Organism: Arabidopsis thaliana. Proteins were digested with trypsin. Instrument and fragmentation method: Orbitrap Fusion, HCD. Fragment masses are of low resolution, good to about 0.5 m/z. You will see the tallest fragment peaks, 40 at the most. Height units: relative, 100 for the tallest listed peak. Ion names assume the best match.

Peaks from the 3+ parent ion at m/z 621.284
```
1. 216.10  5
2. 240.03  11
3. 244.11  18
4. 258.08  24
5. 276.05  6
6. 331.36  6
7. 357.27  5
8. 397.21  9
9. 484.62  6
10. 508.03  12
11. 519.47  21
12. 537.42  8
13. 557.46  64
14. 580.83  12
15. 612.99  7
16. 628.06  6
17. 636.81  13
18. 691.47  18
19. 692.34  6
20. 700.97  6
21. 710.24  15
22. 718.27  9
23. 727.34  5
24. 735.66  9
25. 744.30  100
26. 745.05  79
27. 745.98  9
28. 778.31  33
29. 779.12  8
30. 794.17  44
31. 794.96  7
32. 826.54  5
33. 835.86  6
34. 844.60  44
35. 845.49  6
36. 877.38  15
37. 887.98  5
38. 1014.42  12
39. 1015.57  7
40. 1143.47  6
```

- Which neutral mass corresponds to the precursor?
  With 1.00728 as the proton mass, (m/z − 1.00728) × 3 = 1860.830 Da.

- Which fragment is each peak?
  244.11 y2 +PK | 778.31 y8 | 877.38 y9 +V | 1014.42 y10 +H | 508.03 y10^2 | 1143.47 y11 +E | 636.81 y12^2 +E | 700.97 y13^2 +Q | 744.30 y14^2 +S | 794.17 y15^2 +V | 844.60 y16^2 +T | 887.98 y17^2 +S | 276.05 b3 +SST | 258.08 b3-H2O | 357.27 b4-H2O | 779.12 y8 M+1 | 1015.57 y10 M+1

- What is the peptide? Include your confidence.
  SSTVSQEEHVSGDTSSPK (almost certain)

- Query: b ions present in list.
  b3.

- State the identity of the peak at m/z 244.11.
  m/z 244.11 is identified as y2, representing the last 2 residues (PK), charge 1+.